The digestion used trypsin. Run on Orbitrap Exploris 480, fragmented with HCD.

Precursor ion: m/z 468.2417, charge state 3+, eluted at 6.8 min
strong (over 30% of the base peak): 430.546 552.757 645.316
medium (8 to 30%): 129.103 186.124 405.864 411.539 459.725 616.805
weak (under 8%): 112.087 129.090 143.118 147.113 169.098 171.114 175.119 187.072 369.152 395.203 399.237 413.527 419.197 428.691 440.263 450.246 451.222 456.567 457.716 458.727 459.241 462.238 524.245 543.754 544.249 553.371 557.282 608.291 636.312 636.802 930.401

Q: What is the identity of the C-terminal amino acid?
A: R, that is, arginine.

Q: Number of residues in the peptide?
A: 13 residues long.

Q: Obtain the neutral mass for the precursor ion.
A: By the relation M = (m/z − 1.00728) × 3, M is 1401.703 Da.

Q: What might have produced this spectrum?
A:
  LGKGEESQGGRER: confident

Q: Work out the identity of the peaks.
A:
552.757: y10²⁺
645.316: y12²⁺
430.546: y12³⁺
411.539: y11³⁺
616.805: y11²⁺
186.124: GK internal
459.725: y8²⁺
524.245: y9²⁺
395.203: y7²⁺
175.119: y1
462.238: p-H2O³⁺
636.802: y12-NH3²⁺
557.282: y5-NH3
636.312: y12-H2O²⁺
171.114: b2
544.249: y10-NH3²⁺
608.291: y11-NH3²⁺
187.072: GE internal
543.754: y10-H2O²⁺
112.087: immonium R-NH3
143.118: a2